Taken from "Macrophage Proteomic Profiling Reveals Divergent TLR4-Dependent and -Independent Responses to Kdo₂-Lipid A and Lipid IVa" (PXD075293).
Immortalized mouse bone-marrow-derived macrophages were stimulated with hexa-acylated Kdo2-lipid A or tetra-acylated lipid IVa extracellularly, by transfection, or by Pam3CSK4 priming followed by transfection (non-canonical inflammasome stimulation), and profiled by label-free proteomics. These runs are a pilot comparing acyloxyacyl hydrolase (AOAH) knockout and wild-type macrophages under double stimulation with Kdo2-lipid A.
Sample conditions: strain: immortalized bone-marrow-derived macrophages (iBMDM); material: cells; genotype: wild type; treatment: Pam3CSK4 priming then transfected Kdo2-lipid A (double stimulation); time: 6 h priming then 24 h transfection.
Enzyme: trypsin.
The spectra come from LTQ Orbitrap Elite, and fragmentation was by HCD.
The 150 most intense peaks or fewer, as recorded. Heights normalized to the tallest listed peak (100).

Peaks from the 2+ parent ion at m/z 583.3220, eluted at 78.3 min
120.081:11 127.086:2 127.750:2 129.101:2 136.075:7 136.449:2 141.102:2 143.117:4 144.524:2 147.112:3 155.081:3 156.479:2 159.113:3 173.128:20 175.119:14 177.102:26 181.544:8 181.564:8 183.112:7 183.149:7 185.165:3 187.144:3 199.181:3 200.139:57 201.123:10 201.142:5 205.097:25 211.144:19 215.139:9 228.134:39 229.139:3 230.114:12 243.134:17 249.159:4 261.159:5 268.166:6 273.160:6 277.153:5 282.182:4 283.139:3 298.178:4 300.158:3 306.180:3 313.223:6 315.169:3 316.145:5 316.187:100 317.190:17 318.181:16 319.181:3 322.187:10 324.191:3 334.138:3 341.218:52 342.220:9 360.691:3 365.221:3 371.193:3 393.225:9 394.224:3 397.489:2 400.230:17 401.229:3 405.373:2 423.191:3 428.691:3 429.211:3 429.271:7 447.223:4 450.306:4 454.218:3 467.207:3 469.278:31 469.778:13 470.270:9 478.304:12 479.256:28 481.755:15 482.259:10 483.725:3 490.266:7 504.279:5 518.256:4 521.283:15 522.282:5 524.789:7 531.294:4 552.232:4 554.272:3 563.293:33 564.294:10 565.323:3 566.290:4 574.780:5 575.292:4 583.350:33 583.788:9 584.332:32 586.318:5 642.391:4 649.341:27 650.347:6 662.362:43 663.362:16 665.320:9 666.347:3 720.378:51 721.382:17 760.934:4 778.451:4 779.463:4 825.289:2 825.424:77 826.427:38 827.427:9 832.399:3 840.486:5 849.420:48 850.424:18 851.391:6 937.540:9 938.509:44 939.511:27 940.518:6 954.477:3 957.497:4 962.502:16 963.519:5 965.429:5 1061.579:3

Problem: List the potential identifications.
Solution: NLLYVYPQR
Reliability: 0.99

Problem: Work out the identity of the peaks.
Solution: 175.119 -> y1 | 400.230 -> y3 | 563.293 -> y4 | 662.362 -> y5 | 825.424 -> y6 | 938.509 -> y7 | 228.134 -> b2 | 341.218 -> b3 | 504.279 -> b4 | 324.191 -> b3-NH3 | 586.318 -> b5-NH3 | 200.139 -> a2 | 313.223 -> a3 | 136.075 -> imm Y | 201.142 -> a2 M+1 | 229.139 -> b2 M+1 | 342.220 -> b3 M+1 | 564.294 -> y4 M+1 | 663.362 -> y5 M+1 | 826.427 -> y6 M+1 | 827.427 -> y6 M+2 | 939.511 -> y7 M+1 | 940.518 -> y7 M+2

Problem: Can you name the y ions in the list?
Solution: y1, y3, y4, y5, y6 and y7.

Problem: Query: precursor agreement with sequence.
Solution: A theoretical m/z of 583.3218 puts the error at +0.3 ppm.

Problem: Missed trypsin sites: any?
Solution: No, none.

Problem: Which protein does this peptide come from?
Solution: Dedicator of cytokinesis protein 8 (Dock8, Q8C147), residues 562 to 570.